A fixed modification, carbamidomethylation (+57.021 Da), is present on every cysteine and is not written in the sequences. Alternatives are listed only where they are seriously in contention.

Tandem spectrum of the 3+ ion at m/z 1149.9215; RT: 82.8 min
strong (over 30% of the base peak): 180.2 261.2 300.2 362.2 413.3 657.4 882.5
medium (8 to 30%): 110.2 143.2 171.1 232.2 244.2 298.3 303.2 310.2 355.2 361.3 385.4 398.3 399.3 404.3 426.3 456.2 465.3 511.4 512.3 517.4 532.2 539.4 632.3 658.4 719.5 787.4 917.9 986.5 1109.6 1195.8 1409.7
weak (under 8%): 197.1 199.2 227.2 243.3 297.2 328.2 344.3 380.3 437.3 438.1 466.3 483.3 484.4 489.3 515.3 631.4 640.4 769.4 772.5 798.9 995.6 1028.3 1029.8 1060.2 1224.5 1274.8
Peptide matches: {"IM[Oxidation]TPEQALSAGVDYM[Oxidation]VIGRPVTQSVDPAQTLK": "90%"}
Modifications: oxidation on M2 and oxidation on M15
Cleavages seen: 11 of 31
Precursor neutral mass: 3446.743 Da
Order not shown by the fragments: I1-M2, P4-A7, S9-A10, G11-D13, Y14-I17, G18-V25, P27-A28, T30-K32
Assignments: b2 = 261.2 | y3 = 361.3 | b3 = 362.2 | y4 = 489.3 | y6-NH3 = 640.4 | y6 = 657.4 | y6 iso1 = 658.4 | b7-H2O = 769.4 | y7 = 772.5 | b7 = 787.4 | y15++ = 798.9 | b8-H2O = 882.5 | y29+++ = 1029.8 | y19++ = 1060.2 | y22++ = 1195.8 | y24++ = 1274.8

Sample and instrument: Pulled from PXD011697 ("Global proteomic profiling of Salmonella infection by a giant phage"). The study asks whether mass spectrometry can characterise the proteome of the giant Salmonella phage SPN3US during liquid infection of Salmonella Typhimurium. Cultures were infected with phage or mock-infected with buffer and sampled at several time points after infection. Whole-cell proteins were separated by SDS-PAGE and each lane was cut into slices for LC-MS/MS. Sample conditions: organism: Salmonella enterica serovar Typhimurium; material: cells; medium: M9CA medium with glucose. enzyme=trypsin. The spectra were recorded on Orbitrap Fusion Lumos. Fragment m/z values are accurate only to about 0.5.